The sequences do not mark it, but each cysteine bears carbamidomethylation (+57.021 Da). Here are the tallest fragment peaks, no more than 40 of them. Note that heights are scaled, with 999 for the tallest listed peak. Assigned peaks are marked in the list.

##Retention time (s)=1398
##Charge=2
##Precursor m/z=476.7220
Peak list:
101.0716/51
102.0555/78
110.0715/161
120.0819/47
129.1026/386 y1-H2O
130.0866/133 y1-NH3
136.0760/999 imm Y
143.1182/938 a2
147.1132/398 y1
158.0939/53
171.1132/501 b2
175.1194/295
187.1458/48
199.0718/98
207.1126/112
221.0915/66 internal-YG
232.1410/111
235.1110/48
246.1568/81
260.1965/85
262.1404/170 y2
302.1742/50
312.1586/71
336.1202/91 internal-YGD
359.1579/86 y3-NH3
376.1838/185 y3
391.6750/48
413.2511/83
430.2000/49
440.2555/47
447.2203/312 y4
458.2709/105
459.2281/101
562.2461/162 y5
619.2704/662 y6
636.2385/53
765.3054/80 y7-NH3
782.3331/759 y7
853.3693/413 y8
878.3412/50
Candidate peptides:
1. VAYGDANDK, 0.99
Mods: none | Mass error: -0.3 ppm | Share of listed intensity explained: 77% | Backbone bonds with an ion: 8 of 8 | Residues whose order the peaks leave open: none

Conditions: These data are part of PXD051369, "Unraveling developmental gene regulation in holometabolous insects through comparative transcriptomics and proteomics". The sample material stems from Bombyx mori. Developmental time course of the silkworm Bombyx mori covering egg, larval, pupal and adult stages, profiled by paired proteomics and 3' RNA-seq from the same whole-animal samples. Five pooled replicates per timepoint were measured by label-free single-shot proteomics to characterise stage-specific protein dynamics and compare them with transcripts and with Drosophila melanogaster. The sample: material: whole animal; time: pupa, day 3 post-pupation; stage: pupa. Protease: trypsin. Fragmentation by HCD; spectra measured on Orbitrap Exploris 480.